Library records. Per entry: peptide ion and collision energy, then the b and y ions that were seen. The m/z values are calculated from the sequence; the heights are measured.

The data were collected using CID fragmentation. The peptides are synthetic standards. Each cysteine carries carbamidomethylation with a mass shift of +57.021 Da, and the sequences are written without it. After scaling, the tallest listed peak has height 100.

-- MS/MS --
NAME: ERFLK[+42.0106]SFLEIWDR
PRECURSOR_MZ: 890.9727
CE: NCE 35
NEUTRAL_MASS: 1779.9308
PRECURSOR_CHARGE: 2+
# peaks
• 286.151|5.00 "b2"
• 416.222|6.00 "y6²⁺"
• 433.219|3.00 "b3"
• 476.225|10.00 "y3"
• 546.303|5.00 "b4"
• 589.309|41.99 "y4"
• 596.822|3.00 "b9²⁺"
• 716.409|10.00 "b5"
• 718.352|8.00 "y5"
• 746.403|3.00 "b11²⁺"
• 748.401|3.00 "y11²⁺"
• 803.441|3.00 "b6"
• 803.917|3.00 "b12²⁺"
• 826.451|100.00 "y12²⁺"
• 831.436|8.00 "y6"
• 950.509|6.00 "b7"
• 978.504|9.00 "y7"
• 1063.594|9.00 "b8"
• 1065.536|26.00 "y8"
• 1192.636|50.98 "b9"
• 1235.642|5.00 "y9"
• 1305.720|8.00 "b10"
• 1348.726|4.00 "y10"
• 1491.799|5.00 "b11"
• 1495.794|11.00 "y11"
• 1606.826|50.00 "b12"

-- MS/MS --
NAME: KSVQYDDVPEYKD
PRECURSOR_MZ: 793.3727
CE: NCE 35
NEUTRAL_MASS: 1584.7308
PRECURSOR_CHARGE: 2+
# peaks
• 262.140|8.00 "y2"
• 315.203|2.00 "b3"
• 425.203|27.00 "y3"
• 443.261|2.00 "b4"
• 554.246|2.00 "y4"
• 606.325|4.00 "b5"
• 651.298|87.01 "y5"
• 662.806|1.00 "b11²⁺"
• 685.809|1.00 "y11²⁺"
• 721.352|18.99 "b6"
• 726.854|2.00 "b12²⁺"
• 750.367|58.01 "y6"
• 836.378|60.01 "b7"
• 865.394|15.00 "y7"
• 935.447|100.00 "b8"
• 980.421|10.00 "y8"
• 1032.500|3.00 "b9"
• 1143.484|17.00 "y9"
• 1161.542|64.01 "b10"
• 1271.543|5.00 "y10"
• 1324.606|50.98 "b11"
• 1370.611|6.00 "y11"
• 1457.643|16.00 "y12"

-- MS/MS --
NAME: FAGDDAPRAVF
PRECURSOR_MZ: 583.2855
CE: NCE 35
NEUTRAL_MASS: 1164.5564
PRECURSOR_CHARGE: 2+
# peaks
• 219.113|26.66 "b2"
• 391.161|26.66 "b4"
• 451.212|26.66 "b9²⁺"
• 492.293|13.33 "y4"
• 500.746|93.31 "b10²⁺"
• 506.188|33.33 "b5"
• 509.751|13.33 "y10²⁺"
• 589.346|66.65 "y5"
• 660.383|46.66 "y6"
• 775.410|39.99 "y7"
• 890.437|6.67 "y8"
• 901.416|13.33 "b9"
• 947.458|100.00 "y9"
• 1000.485|33.33 "b10"
• 1018.495|6.67 "y10"